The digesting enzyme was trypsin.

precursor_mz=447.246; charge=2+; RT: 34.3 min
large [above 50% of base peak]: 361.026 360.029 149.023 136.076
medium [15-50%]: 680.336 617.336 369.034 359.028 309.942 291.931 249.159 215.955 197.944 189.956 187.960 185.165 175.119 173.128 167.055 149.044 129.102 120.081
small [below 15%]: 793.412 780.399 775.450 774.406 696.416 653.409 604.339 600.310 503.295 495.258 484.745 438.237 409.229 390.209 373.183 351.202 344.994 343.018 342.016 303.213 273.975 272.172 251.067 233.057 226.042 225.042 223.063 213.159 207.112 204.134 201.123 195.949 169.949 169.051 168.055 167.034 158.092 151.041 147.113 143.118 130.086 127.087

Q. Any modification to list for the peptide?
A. None to report.

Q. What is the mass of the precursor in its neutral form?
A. The value is 892.477 Da, the product of (m/z − 1.00728) and 2.

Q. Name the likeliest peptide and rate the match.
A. LYNINTR
Probability correct: 98%

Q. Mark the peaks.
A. immonium Y = 136.076 | y5 = 617.336 | y1 = 175.119 | a2 = 249.159 | y6 = 780.399 | y4 = 503.295 | y1-NH3 = 158.092 | y3 = 390.209 | b3-H2O = 373.183 | b5-H2O = 600.310 | p-H2O++ = 438.237

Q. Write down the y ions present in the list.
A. y1, y3, y4, y5 and y6.

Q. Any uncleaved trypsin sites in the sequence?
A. Zero.

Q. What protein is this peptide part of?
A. protein-tyrosine-phosphatase (PTSG_05318, F2UA34, Salpingoeca rosetta), residues 605 to 611.

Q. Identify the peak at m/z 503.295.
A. Peak at m/z 503.295, assigned y4: the last 4 residues (INTR), charge 1+.